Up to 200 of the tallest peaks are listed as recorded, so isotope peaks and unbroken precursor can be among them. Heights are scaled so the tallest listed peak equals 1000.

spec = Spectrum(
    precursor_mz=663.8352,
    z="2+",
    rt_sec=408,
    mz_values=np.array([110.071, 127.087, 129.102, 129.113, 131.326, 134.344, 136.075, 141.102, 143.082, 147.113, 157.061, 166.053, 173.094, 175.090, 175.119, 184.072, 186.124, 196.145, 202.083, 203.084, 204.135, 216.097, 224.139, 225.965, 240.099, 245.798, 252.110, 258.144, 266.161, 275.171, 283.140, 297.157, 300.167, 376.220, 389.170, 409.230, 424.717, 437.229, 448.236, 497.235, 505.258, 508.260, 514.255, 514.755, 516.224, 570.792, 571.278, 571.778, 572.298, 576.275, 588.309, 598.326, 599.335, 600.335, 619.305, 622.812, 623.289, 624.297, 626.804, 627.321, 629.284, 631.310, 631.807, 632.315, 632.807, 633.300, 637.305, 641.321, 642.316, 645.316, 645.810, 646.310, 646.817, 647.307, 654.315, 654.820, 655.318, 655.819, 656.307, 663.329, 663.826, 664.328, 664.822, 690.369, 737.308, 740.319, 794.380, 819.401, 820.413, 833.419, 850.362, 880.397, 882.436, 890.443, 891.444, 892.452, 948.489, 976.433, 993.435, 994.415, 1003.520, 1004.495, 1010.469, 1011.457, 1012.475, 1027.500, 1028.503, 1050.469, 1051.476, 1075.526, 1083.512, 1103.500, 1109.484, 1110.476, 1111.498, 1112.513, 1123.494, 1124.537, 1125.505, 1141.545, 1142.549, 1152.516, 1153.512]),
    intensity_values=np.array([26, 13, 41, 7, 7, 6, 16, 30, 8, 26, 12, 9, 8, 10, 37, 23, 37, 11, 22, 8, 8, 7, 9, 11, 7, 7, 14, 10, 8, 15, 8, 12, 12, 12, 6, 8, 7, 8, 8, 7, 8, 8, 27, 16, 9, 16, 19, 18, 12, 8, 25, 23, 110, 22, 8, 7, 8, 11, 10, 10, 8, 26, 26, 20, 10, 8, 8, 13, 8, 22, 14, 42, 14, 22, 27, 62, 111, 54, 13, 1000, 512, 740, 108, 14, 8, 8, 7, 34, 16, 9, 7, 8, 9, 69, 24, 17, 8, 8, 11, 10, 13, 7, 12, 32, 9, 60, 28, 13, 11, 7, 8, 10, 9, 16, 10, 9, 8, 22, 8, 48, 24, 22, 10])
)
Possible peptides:
- (+57.02)-KNHAEELAAMR (likely)
- K(+57.02)NHAEELAAMR (unlikely)
These differ only in where the modification sits.
Precursor neutral mass: 1325.656 Da
Fragment annotation under the best match: y1 (175.119), y4 (448.236), y6 (690.369), y7 (819.401), y8 (890.443), y9 (1027.500), y9 2+ (514.255), y10 (1141.545), y10 2+ (571.278), b1 (186.124), b2 (300.167), b3 (437.229), b4 (508.260), b5 (637.305), y9-NH3 (1010.469), b2-NH3 (283.140), b5-H2O (619.305), b9-NH3 (1004.495), a3 (409.230), parent-NH3 2+ (655.318), imm H (110.071), imm R (129.113), y9 2+ isotope (514.755), y10 2+ isotope (571.778), parent-NH3 2+ isotope (655.819), y8 isotope (891.444), y8 2nd isotope (892.452), y9 isotope (1028.503), y10 isotope (1142.549)

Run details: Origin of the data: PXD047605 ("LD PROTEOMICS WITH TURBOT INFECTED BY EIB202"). Species sampled: Scophthalmus maximus. Conditions of this sample: material: liver lipid droplets; time: 48 hours post-injection; treatment: PBS injection (control). The protease used was trypsin. For these measurements the instrument was Q Exactive HF and fragmentation was done by HCD.